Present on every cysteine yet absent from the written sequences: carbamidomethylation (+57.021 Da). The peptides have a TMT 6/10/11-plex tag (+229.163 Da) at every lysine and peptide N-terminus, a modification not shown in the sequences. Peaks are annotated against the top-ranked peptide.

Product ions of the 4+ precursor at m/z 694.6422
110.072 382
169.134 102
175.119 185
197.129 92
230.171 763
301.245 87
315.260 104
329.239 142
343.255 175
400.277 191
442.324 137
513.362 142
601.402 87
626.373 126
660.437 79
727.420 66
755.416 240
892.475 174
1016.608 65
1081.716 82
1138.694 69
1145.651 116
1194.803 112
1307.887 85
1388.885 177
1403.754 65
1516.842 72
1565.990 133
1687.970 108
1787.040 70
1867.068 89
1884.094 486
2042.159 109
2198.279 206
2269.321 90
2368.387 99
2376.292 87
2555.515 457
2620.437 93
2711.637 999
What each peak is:
m/z 110.072: imm. H
m/z 175.119: y1
m/z 230.171: whole tag
m/z 301.245: a1
m/z 329.239: b1
m/z 400.277: b2
m/z 626.373: b4
m/z 727.420: a5
m/z 755.416: b5
m/z 892.475: b6
m/z 1138.694: y8
m/z 1687.970: y13
m/z 1787.040: y14
m/z 1867.068: y15-NH3
m/z 1884.094: y15
m/z 2376.292: y19
Best candidate: VAPEEHPVLLTEAPLNPKANR plus a sodium ion in place of a proton (+21.982 Da), site not determined
Match confidence: toss-up
Precursor neutral mass: 2774.540 Da

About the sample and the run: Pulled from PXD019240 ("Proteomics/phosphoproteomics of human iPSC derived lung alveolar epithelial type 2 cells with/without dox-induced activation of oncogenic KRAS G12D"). The biological source of the sample is Homo sapiens. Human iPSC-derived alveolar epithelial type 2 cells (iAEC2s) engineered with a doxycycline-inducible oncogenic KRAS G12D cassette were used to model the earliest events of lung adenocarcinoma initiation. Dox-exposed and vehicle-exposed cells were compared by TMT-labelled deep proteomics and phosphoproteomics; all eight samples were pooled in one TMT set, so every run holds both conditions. The sample: strain: iPSC line with NKX2-1 GFP and SFTPC tdTomato reporters; material: iPSC-derived alveolar epithelial type 2 cells; genotype: doxycycline-inducible KRAS G12D in AAVS1; extract: whole proteome; tmt mix: doxycycline vs vehicle. Cleaved with trypsin. Instrument for these spectra: Q Exactive HF-X. Where isotope peaks gave a fragment's charge, it was converted to its singly charged m/z.